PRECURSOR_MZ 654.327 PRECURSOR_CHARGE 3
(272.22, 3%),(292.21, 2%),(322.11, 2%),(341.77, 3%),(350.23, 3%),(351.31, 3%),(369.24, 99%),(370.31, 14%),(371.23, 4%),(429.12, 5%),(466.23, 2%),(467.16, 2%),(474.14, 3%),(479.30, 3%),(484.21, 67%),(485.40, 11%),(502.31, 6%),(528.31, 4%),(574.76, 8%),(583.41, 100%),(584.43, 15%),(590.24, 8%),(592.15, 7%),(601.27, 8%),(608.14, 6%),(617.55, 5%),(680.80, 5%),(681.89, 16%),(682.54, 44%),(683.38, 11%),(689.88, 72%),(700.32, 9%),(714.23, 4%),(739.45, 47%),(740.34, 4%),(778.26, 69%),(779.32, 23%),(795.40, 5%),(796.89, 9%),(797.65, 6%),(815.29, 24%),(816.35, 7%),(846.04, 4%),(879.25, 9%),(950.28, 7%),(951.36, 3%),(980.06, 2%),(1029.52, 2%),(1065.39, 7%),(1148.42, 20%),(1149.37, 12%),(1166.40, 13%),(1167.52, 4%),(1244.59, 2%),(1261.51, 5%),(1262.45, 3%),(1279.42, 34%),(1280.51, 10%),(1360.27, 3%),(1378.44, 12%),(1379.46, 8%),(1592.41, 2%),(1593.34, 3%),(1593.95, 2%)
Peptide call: WYEEGITADTLVVDPPR (99%)
PTMs: none; Theoretical neutral mass: 1959.9578 Da; Bonds covered: 13 of 16; Protein match: 23S rRNA (uracil-C(5))-methyltransferase RlmCD (rlmCD, O31503); Protein positions: 375-391; Taxon: Bacillus subtilis; Observed mass: 1959.959 Da
Peaks accounted for: y2 = 272.22 | a2 = 322.11 | y6++ = 341.77 | b2 = 350.23 | y3 = 369.24 | y3 13C = 370.31 | y4-H2O = 466.23 | b3 = 479.30 | y4 = 484.21 | y4 13C = 485.40 | b10-H2O++ = 574.76 | y5 = 583.41 | y5 13C = 584.43 | b4-H2O = 590.24 | y11++ = 592.15 | b4 = 608.14 | b12-H2O++ = 680.80 | y6 = 682.54 | y6 13C = 683.38 | b12++ = 689.88 | b13++ = 739.45 | b6 = 778.26 | b6 13C = 779.32 | y7 = 795.40 | b14++ = 796.89 | b7 = 879.25 | b8 = 950.28 | b8 13C = 951.36 | b9 = 1065.39 | b10-H2O = 1148.42 | b10-H2O 13C = 1149.37 | b10 = 1166.40 | b10 13C = 1167.52 | b11-H2O = 1261.51 | b11-H2O 13C = 1262.45 | b11 = 1279.42 | b11 13C = 1280.51 | b12 = 1378.44 | b12 13C = 1379.46

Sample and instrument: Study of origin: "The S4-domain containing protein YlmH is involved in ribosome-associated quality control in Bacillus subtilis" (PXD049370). Biological source: Bacillus subtilis subsp. subtilis str. 168. FLAG-tagged protein pulled down with anti-FLAG M2 beads from LB-grown cells, SDS-PAGE, in-gel trypsin digestion, C18 cleanup; Easy-nLC 1200, 50 cm C18 column, 60 min gradient, Q Exactive Plus, HCD, label-free. Enzyme used for proteolysis: trypsin. The instrument used was Q Exactive Plus. Expect fragment mass errors of up to 0.5 m/z.